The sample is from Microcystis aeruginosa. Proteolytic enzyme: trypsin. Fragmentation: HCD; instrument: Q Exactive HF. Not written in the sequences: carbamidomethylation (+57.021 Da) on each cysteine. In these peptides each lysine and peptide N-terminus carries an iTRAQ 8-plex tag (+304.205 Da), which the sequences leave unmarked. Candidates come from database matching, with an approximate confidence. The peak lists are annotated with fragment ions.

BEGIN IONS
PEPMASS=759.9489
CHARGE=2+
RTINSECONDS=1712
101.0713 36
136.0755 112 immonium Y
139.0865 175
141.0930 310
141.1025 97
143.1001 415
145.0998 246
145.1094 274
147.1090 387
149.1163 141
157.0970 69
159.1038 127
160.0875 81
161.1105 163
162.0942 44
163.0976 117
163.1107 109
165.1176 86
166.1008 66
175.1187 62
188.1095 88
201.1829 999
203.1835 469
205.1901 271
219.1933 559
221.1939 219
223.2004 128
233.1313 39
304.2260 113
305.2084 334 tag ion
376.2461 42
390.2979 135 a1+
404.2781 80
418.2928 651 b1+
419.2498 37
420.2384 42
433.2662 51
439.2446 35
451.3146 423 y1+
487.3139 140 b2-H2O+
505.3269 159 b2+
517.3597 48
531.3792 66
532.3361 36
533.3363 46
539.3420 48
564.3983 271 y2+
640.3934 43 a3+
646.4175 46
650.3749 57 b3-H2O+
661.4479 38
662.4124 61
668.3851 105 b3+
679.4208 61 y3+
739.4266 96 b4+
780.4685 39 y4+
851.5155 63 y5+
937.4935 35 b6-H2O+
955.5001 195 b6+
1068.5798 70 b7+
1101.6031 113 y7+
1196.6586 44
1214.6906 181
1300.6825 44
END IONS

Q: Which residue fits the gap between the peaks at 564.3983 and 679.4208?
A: With a residue mass of 115.0269, aspartate (D) matches the gap of 115.0225.

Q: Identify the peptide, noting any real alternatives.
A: LSYATDLK, probability 99%

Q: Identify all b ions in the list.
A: b1, b2, b3, b4, b6 and b7.

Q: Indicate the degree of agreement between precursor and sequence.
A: The m/z should be 759.9530 in theory, so the error is -5.4 ppm.